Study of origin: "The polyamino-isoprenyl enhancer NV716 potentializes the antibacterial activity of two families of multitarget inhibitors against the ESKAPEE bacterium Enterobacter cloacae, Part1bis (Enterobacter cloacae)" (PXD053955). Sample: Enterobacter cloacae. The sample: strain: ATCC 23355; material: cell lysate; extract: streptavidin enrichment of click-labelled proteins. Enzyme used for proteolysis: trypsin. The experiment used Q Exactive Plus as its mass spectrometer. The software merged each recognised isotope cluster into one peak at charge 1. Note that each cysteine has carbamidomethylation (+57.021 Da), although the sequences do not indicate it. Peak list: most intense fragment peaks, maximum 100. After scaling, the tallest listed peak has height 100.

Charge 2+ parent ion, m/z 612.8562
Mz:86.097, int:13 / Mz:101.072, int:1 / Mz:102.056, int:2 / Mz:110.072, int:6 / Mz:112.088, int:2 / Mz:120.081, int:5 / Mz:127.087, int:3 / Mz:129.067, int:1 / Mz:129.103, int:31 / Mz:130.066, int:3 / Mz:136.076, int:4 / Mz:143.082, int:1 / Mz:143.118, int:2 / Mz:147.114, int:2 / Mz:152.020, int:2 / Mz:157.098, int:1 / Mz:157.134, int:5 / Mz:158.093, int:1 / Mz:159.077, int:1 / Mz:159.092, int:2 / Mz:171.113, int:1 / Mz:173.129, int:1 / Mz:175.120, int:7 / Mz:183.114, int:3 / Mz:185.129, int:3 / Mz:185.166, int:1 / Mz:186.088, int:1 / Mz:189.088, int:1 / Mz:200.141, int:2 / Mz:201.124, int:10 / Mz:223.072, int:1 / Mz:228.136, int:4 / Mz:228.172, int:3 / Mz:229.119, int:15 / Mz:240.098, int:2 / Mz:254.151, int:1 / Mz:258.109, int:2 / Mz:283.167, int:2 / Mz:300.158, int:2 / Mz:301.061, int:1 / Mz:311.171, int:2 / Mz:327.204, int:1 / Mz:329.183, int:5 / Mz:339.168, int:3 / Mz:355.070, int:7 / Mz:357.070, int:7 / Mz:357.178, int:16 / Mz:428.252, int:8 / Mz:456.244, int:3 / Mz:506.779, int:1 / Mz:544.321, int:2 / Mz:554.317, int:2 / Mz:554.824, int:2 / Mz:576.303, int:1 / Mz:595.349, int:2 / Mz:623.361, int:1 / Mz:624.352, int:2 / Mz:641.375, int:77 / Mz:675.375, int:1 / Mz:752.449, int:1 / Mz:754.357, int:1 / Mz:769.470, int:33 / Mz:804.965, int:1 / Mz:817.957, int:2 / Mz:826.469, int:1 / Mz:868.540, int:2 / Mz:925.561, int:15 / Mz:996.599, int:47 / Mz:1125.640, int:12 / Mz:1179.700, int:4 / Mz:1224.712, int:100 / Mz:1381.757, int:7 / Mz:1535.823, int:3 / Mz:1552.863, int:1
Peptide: VEAGVKPAGLGAR
How sure: 0.99
Also possible: -
Formula: C53H93N17O16 | Precursor error: -0.6 ppm | Cleavages seen: 8 of 12 | Neutral mass: 1223.698 Da | Termini: one end was not made by the enzyme | Order taken from the database: A8-A12
Peak labels:
ion	m/z
imm. L/I	86.10
internal AG-CO	101.07
imm. E	102.06
imm. R-NH3	112.09
internal AG	129.07
internal GV-CO	129.10
internal GL-CO	143.12
internal GV	157.10
y1-NH3	158.09
internal GL	171.11
y1	175.12
a2	201.12
internal AGV	228.14
internal VK	228.17
b2	229.12
internal EAG-H2O	240.10
internal EAG	258.11
b3	300.16
a4	329.18
b4-H2O	339.17
b4	357.18
a5	428.25
b5	456.24
y6	544.32
y12-H2O++	554.32
y7-NH3	624.35
y7	641.38
y8-NH3	752.45
y8	769.47
y9	868.54
y10	925.56
y11	996.60
y12	1125.64
parent	1224.71